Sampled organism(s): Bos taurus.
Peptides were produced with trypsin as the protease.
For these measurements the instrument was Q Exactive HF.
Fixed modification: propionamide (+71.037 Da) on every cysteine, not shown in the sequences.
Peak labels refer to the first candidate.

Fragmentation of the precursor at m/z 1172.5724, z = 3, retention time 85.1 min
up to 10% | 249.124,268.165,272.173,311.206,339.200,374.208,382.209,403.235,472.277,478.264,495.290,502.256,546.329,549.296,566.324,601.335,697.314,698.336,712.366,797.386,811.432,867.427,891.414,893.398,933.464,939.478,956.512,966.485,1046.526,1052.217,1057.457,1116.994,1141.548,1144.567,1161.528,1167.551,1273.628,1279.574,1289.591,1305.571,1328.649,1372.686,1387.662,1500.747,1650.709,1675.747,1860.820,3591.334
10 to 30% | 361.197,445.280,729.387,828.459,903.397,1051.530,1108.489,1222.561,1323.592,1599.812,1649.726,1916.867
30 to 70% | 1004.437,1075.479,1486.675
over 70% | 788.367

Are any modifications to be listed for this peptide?
The answer is no.

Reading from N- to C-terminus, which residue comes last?
Arginine, i.e. R.

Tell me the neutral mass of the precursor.
Multiplying (m/z − 1.00728) by 3 gives a neutral mass of 3514.695 Da.

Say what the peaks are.
y2 +WR: 361.20
y6: 788.37
y7 +D: 903.40
y8 +T: 1004.44
y9 +A: 1075.48
y10 +F: 1222.56
y11 +T: 1323.59
y12 +Y: 1486.68
y13 +Y: 1649.73
y16 +GPL: 1916.87
b4: 382.21
b5 +I: 495.29
b6 +A: 566.32
b7 +Y: 729.39
b8 +V: 828.46
b9 +Q: 956.51
b11 +GM: 1144.57
b13 +NE: 1387.66
b14 +I: 1500.75
b15 +V: 1599.81
y9-H2O: 1057.46
y11-H2O: 1305.57
b5-NH3: 478.26
b6-NH3: 549.30
b7-NH3: 712.37
b8-NH3: 811.43
b9-NH3: 939.48
TF internal: 249.12
PGI internal: 268.17
PGIA internal: 339.20
PLY internal: 374.21
PGIAYV internal: 601.34

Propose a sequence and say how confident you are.
LNPGIAYVQGMNEIVGPLYYTFATDPNSEWR 98%

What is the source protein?
TBC1 domain family member 13 (TBC1D13, A0AAA9SJI3), residues 298 to 328.

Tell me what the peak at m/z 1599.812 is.
Ion b15 is the peak at m/z 1599.812: the first 15 residues (LNPGIAYVQGMNEIV), charge 1+.

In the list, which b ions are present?
b4, b5, b6, b7, b8, b9, b11, b13, b14 and b15.

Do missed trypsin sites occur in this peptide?
The peptide contains none.